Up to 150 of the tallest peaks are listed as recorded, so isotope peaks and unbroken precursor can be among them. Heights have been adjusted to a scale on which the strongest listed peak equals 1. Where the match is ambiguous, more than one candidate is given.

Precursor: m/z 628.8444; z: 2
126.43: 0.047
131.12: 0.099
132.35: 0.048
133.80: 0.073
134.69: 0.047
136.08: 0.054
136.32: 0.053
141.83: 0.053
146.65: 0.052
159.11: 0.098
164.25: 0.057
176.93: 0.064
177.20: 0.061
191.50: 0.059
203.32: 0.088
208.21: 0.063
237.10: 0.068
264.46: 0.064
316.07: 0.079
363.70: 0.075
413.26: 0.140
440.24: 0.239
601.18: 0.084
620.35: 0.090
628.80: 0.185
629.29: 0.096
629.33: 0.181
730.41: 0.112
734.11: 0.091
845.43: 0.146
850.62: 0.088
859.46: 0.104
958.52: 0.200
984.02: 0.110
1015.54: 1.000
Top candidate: LQGIDGQLDGLK
Chance of being right: 0.90
Modified residues: none; Molecular formula: C54H93N15O19; Precursor mass error: -2.4 ppm; Bond coverage: 4 of 11; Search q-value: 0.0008; Measured neutral mass: 1255.674 Da; Residues the ladder does not order: L1-Q2, G6-K12
Fragment annotation: 730.41 is y7; 845.43 is y8; 958.52 is y9; 1015.54 is y10

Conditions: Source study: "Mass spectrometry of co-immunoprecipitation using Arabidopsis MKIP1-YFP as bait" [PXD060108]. Sample: Arabidopsis thaliana. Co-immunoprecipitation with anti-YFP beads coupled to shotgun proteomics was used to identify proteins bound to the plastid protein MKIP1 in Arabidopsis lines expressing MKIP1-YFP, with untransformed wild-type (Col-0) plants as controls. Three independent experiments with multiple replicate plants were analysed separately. Conditions of this sample: strain: Col-0; extract: anti-YFP co-immunoprecipitate. Protease for the digest: trypsin. Spectra were acquired on Q Exactive. Multiply charged fragments may be listed at their singly charged m/z, since the data were charge-deconvoluted.